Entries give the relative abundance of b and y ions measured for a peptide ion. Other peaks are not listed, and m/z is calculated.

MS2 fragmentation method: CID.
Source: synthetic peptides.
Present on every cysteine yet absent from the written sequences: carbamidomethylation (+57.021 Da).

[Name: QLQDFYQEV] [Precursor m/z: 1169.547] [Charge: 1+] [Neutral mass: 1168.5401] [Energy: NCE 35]
mass/charge    height         Ion
370.2085       4              b3
375.1874       4              y3
485.2354       7              b4
538.2507       11             y4
632.3038       28             b5
685.3192       8              y5
795.3672       45             b6
800.3461       9              y6
923.4258       44             b7
928.4047       27             y7
1041.4888      2              y8
1052.4684      100            b8

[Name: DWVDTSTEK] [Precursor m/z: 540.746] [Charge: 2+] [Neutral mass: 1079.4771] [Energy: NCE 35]
mass/charge    height         Ion
276.1554       1              y2
283.1450       1              y5(2+)
302.1135       54             b2
377.2031       2              y3
390.1927       1              y7(2+)
401.1819       21             b3
464.2351       4              y4
483.2324       2              y8(2+)
516.2089       3              b4
565.2828       7              y5
617.2566       3              b5
680.3098       57             y6
704.2886       1              b6
779.3781       100            y7
805.3363       1              b7
934.3788       2              b8
965.4575       1              y8

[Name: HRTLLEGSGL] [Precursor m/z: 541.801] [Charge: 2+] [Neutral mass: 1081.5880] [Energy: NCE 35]
mass/charge    height         Ion
189.1234       10             y2
276.1554       6              y3
294.1673       23             b2
311.1952       8              b5(2+)
333.1768       10             y4
375.7165       26             b6(2+)
395.2150       8              b3
404.2272       30             b7(2+)
447.7432       89             b8(2+)
462.2195       23             y5
473.2718       1              y9(2+)
476.2540       100            b9(2+)
508.2990       24             b4
575.3035       13             y6
621.3831       67             b5
688.3876       2              y7
750.4257       66             b6
789.4352       10             y8
807.4471       20             b7
894.4792       10             b8
945.5364       7              y9
951.5007       11             b9

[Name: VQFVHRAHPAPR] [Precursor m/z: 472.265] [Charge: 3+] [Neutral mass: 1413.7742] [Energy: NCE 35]
mass/charge    height         Ion
136.5895       1              y2(2+)
172.1080       1              y3(2+)
175.1190       3              y1
220.6344       3              y4(2+)
228.1343       13             b2
272.1717       3              y2
289.1639       1              y5(2+)
306.1686       1              b5(2+)
324.6824       1              y6(2+)
343.2088       3              y3
375.2027       8              b3
384.2192       2              b6(2+)
402.7330       10             y7(2+)
419.7378       4              b7(2+)
440.2616       34             y4
488.2672       15             b8(2+)
520.7967       18             y9(2+)
536.7936       3              b9(2+)
572.3121       5              b10(2+)
577.3205       9              y5
594.3309       100            y10(2+)
611.3300       4              b5
648.3576       3              y6
658.3602       17             y11(2+)
767.4311       1              b6
804.4587       1              y7
838.4683       2              b7
941.5176       1              y8
975.5272       1              b8
1040.5861      1              y9
1143.6171      1              b10

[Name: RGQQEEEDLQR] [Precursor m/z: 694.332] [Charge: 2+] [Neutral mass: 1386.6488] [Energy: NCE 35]
mass/charge    height         Ion
214.1299       1              b2
300.1484       1              b5(2+)
303.1775       2              y2
342.1884       1              b3
364.6697       1              b6(2+)
416.2616       69             y3
429.1910       1              b7(2+)
470.2470       3              b4
486.7045       1              b8(2+)
523.7411       1              y8(2+)
531.2885       15             y4
543.2465       1              b9(2+)
587.7704       1              y9(2+)
599.2896       10             b5
607.2758       1              b10(2+)
616.2811       1              y10(2+)
660.3311       10             y5
728.3322       14             b6
789.3737       8              y6
857.3748       17             b7
918.4163       2              y7
972.4017       100            b8
1046.4749      1              y8
1085.4858      11             b9
1174.5334      1              y9
1213.5443      14             b10
1231.5549      10             y10

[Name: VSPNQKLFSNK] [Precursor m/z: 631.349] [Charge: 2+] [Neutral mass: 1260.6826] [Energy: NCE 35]
mass/charge    height         Ion
187.1077       1              b2
261.1557       1              y2
348.1878       3              y3
384.2242       1              b7(2+)
398.2034       1              b4
432.7505       1              y7(2+)
489.7720       2              y8(2+)
495.2562       3              y4
501.2744       3              b9(2+)
526.2620       1              b5
538.2984       100            y9(2+)
558.2958       1              b10(2+)
581.8144       13             y10(2+)
608.3402       4              y5
654.3569       1              b6
736.4352       2              y6
767.4410       2              b7
864.4938       2              y7
914.5094       3              b8
978.5367       1              y8
1001.5414      1              b9
1075.5895      5              y9
1115.5844      1              b10
1162.6215      1              y10

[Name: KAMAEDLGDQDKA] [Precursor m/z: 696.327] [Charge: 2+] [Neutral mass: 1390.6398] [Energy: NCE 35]
mass/charge    height         Ion
200.1394       1              b2
218.1499       11             y2
317.1456       1              y6(2+)
331.1798       8              b3
333.1768       7              y3
380.1889       1              b7(2+)
402.2169       11             b4
431.2010       1              y8(2+)
461.2354       32             y4
466.2131       1              b9(2+)
530.2424       2              b10(2+)
531.2409       29             y10(2+)
531.2595       29             b5
576.2624       9              y5
587.7559       2              b11(2+)
596.7612       3              y11(2+)
632.2797       2              y12(2+)
633.2839       43             y6
646.2865       91             b6
651.8033       16             b12(2+)
746.3679       100            y7
759.3705       51             b7
816.3920       14             b8
861.3948       42             y8
931.4189       99             b9
990.4374       32             y9
1059.4775      36             b10
1061.4746      47             y10
1174.5045      96             b11
1192.5150      53             y11
1263.5521      62             y12
1302.5995      1              b12

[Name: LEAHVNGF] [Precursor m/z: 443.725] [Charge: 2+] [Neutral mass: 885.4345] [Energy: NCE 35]
mass/charge    height         Ion
166.0863       95             y1
223.1077       48             y2
226.1186       3              b4(2+)
243.1339       74             b2
287.1426       6              y5(2+)
314.1711       5              b3
332.6743       4              b6(2+)
337.1506       15             y3
361.1850       31             b7(2+)
387.1825       2              y7(2+)
451.2299       14             b4
550.2984       29             b5
573.2780       14             y5
644.3151       100            y6
664.3413       63             b6
721.3628       63             b7
773.3577       19             y7

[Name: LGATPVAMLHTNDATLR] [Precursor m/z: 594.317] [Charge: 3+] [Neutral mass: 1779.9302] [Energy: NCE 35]
mass/charge    height         Ion
171.1128       1              b2
175.1190       1              y1
195.1290       1              y3(2+)
242.1499       1              b3
288.1610       1              y5(2+)
288.2030       1              y2
343.1976       6              b4
345.1825       1              y6(2+)
389.2507       1              y3
395.7063       1              y7(2+)
440.2504       1              b5
460.2878       1              y4
464.2358       1              y8(2+)
496.2733       1              b10(2+)
539.3188       1              b6
546.7972       1              b11(2+)
575.3148       1              y5
586.2980       5              y10(2+)
610.3559       1              b7
621.8166       3              y11(2+)
661.3321       1              b13(2+)
671.3508       3              y12(2+)
689.3577       1              y6
719.8772       100            y13(2+)
741.3964       1              b8
747.3745       1              b15(2+)
770.4011       15             y14(2+)
790.4053       2              y7
805.9196       10             y15(2+)
834.4303       19             y16(2+)
854.4804       1              b9
927.4643       1              y8
991.5394       1              b10
1040.5483      1              y9
1171.5889      1              y10
1242.6260      1              y11
1341.6943      1              y12
1493.7417      1              b15

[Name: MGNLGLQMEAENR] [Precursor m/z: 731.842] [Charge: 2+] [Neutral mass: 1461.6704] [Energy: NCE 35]
mass/charge    height         Ion
289.1619       15             y2
303.1122       19             b3
375.1660       1              y6(2+)
416.1962       14             b4
418.2045       17             y3
439.1953       3              y7(2+)
473.2177       7              b5
489.2416       36             y4
495.7373       1              y8(2+)
524.2480       1              y9(2+)
580.7900       7              y10(2+)
586.3018       13             b6
618.2842       37             y5
637.8115       17             y11(2+)
666.3223       9              y12(2+)
714.3604       42             b7
749.3246       69             y6
845.4008       8              b8
877.3832       80             y7
974.4434       13             b9
990.4673       33             y8
1045.4805      9              b10
1047.4888      100            y9
1160.5729      14             y10
1174.5231      9              b11
1274.6157      1              y11
1288.5660      3              b12
1331.6372      1              y12

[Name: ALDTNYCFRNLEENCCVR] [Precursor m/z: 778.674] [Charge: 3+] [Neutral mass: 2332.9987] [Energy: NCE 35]
mass/charge    height         Ion
274.1874       2              y2
297.6280       1              y4(2+)
300.1554       6              b3
354.6494       3              y5(2+)
401.2031       8              b4
419.1707       3              y6(2+)
434.2180       12             y3
515.2460       5              b5
571.2584       8              b9(2+)
594.2487       8              y4
597.2555       5              y9(2+)
628.2798       15             b10(2+)
675.3061       28             y10(2+)
678.3093       16             b6
684.8219       16             b11(2+)
708.2916       18             y5
749.3432       57             b12(2+)
813.8645       9              b13(2+)
828.8556       39             y12(2+)
837.3342       32             y6
838.3400       15             b7
870.8859       9              b14(2+)
910.3873       40             y13(2+)
950.9012       7              b15(2+)
966.3768       29             y7
967.4088       41             y14(2+)
985.4084       5              b8
1017.9326      41             y15(2+)
1030.9166      3              b16(2+)
1075.4460      100            y16(2+)
1079.4608      5              y8
1080.4508      10             b17(2+)
1141.5095      3              b9
1193.5038      4              y9
1349.6049      1              y10
1368.6365      1              b11
1497.6791      1              b12
1626.7217      1              b13

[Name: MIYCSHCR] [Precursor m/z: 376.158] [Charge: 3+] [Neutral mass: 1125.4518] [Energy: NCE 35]
mass/charge    height         Ion
168.0784       1              y2(2+)
175.1190       1              y1
245.1318       8              b2
280.1239       1              y4(2+)
335.1496       1              y2
360.1392       18             y5(2+)
396.6620       1              b6(2+)
408.1952       1              b3
441.6709       100            y6(2+)
472.2085       1              y3
476.6773       1              b7(2+)
498.2129       43             y7(2+)
559.2405       1              y4
568.2258       1              b4
719.2712       1              y5
882.3345       1              y6

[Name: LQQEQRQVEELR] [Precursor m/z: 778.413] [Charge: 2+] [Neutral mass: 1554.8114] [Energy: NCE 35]
mass/charge    height         Ion
242.1499       8              b2
288.2030       49             y2
370.2085       5              b3
387.2112       2              y6(2+)
392.2090       1              b6(2+)
417.2456       62             y3
456.2383       4              b7(2+)
465.2618       4              y7(2+)
499.2511       5              b4
505.7725       4              b8(2+)
529.2911       94             y8(2+)
546.2882       29             y4
570.2938       5              b9(2+)
593.8124       10             y9(2+)
627.3097       7              b5
634.8151       13             b10(2+)
645.3566       32             y5
657.8417       11             y10(2+)
691.3572       5              b11(2+)
721.8710       15             y11(2+)
773.4152       1              y6
783.4108       10             b6
911.4694       18             b7
929.5163       3              y7
1010.5378      37             b8
1057.5748      6              y8
1139.5803      96             b9
1186.6174      1              y9
1268.6229      100            b10
1314.6760      2              y10
1381.7070      50             b11